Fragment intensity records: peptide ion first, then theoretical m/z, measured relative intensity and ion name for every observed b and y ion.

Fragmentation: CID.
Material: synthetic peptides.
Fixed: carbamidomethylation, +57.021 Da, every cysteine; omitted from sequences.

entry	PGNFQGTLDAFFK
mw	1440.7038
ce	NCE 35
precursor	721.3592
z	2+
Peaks
269.124 19 b3
294.181 20 y2
416.193 15 b4
441.250 13 y3
512.287 62 y4
513.766 21 y9(2+)
544.251 21 b5
587.301 3 y10(2+)
601.273 2 b6
627.314 22 y5
644.322 3 y11(2+)
672.833 2 y12(2+)
702.321 2 b7
740.398 14 y6
815.405 4 b8
841.445 15 y7
898.467 100 y8
930.432 37 b9
1001.469 8 b10
1026.526 25 y9
1148.537 8 b11
1173.594 16 y10
1287.637 6 y11
1295.605 4 b12
1344.658 7 y12

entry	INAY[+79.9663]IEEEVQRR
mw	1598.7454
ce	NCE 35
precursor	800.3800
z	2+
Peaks
228.134 3 b2
299.171 10 b3
331.220 8 y2
408.720 12 y6(2+)
459.279 22 y3
473.241 24 y7(2+)
529.783 87 y8(2+)
542.201 51 b4
558.347 45 y4
651.298 33 y9(2+)
655.285 21 b5
686.816 78 y10(2+)
687.390 100 y5
713.324 8 b11(2+)
743.838 74 y11(2+)
784.328 36 b6
816.432 38 y6
913.370 22 b7
945.475 46 y7
1042.413 22 b8
1058.559 15 y8
1141.481 12 b9
1269.540 3 b10
1301.589 12 y9
1372.626 7 y10
1425.641 39 b11

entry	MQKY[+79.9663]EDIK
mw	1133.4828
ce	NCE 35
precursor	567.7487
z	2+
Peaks
260.106 48 b2
375.224 2 y3
438.154 8 b6(2+)
494.696 2 b7(2+)
502.228 2 y7(2+)
504.266 2 y4
631.231 2 b4
747.296 11 y5
760.274 2 b5
875.300 100 b6
988.385 8 b7

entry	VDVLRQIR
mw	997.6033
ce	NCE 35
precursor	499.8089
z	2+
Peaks
175.119 3 y1
314.171 2 b3
392.761 100 y6(2+)
416.262 2 y3
450.275 1 y7(2+)
583.356 1 b5
711.415 2 b6
824.499 5 b7

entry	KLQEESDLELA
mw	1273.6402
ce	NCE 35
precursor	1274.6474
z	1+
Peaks
499.287 2 b4
628.330 5 b5
715.362 3 b6
830.389 23 b7
943.473 25 b8
1072.516 67 b9
1146.552 1 y10
1185.600 100 b10

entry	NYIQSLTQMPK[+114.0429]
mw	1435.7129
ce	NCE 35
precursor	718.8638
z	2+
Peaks
261.156 8 y1
278.114 5 b2
358.208 100 y2
359.681 12 y5(2+)
391.198 12 b3
459.739 2 y7(2+)
489.249 23 y3
519.256 3 b4
580.311 4 y9(2+)
606.288 2 b5
617.308 4 y4
661.842 4 y10(2+)
820.420 4 b7
831.439 3 y6
918.471 12 y7
948.479 9 b8
1046.530 10 y8
1079.519 51 b9
1159.614 9 y9
1176.572 2 b10

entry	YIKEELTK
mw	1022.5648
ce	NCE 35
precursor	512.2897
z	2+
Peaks
248.160 3 y2
277.155 10 b2
361.245 7 y3
374.216 21 y6(2+)
405.250 2 b3
430.758 11 y7(2+)
439.237 1 b7(2+)
490.287 12 y4
534.292 3 b4
619.330 27 y5
663.335 4 b5
747.425 100 y6
776.419 5 b6
860.509 7 y7
877.467 7 b7

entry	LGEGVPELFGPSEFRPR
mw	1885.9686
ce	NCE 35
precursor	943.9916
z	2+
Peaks
272.172 2 y2
357.177 2 b4
428.273 8 y3
456.245 3 b5
473.249 2 y8(2+)
546.783 8 y9(2+)
575.341 24 y4
603.325 24 y10(2+)
682.341 3 b7
704.384 2 y5
716.373 64 y12(2+)
765.907 9 y13(2+)
791.416 1 y6
794.418 100 y14(2+)
795.425 17 b8
808.409 2 b15(2+)
856.936 2 b16(2+)
858.939 13 y15(2+)
887.450 9 y16(2+)
888.469 11 y7
945.490 1 y8
999.515 3 b10
1092.558 11 y9
1205.643 14 y10
1312.642 6 b13
1334.685 1 y11
1431.738 25 y12
1587.828 1 y14
1615.812 13 b15
1712.864 3 b16

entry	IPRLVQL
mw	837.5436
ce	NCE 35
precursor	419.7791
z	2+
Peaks
132.102 7 y1
211.144 2 b2
260.160 11 y2
290.202 3 b5(2+)
354.232 100 b6(2+)
359.229 3 y3
363.237 20 y6(2+)
367.245 4 b3
472.313 1 y4
480.329 4 b4
579.398 82 b5
628.414 6 y5
707.456 37 b6
725.467 19 y6